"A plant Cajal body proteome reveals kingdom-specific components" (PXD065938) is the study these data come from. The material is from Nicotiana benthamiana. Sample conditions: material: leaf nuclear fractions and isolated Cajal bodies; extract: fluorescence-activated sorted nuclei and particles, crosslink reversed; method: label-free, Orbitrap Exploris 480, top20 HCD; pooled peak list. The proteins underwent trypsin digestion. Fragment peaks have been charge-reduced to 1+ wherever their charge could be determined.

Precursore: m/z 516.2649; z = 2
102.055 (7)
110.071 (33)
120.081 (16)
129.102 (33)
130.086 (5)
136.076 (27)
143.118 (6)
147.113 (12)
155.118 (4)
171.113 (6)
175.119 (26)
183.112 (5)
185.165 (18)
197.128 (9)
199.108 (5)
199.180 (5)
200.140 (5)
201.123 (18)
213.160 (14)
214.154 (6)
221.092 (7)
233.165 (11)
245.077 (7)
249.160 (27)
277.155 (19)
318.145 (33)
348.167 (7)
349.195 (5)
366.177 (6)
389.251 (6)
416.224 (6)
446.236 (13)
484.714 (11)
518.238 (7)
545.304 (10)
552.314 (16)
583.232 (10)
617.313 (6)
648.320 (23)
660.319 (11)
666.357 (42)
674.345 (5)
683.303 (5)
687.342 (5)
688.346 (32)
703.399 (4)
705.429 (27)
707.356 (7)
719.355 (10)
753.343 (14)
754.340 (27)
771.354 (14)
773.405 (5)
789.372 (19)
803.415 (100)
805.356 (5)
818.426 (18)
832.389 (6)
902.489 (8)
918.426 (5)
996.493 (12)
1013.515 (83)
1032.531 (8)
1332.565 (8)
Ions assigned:
175.119  y1 +R
389.251  y3 +LT
552.314  y4 +Y
666.357  y5 +N
803.415  y6 +H
902.489  y7 +V
366.177  b3 +EVH
348.167  b3-H2O
102.055  a1
201.123  a2
110.071  immonium H
136.076  immonium Y
Call: EVHNYLTR, high
Modified residues: none
Molecular formula: C45H70N14O14
Theoretical neutral mass: 1030.5196 Da
Mass error: -4.2 ppm
Share of listed intensity explained: 30%
Bond coverage: 6 of 7
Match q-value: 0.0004
Order not fixed by the main ion series: L6-T7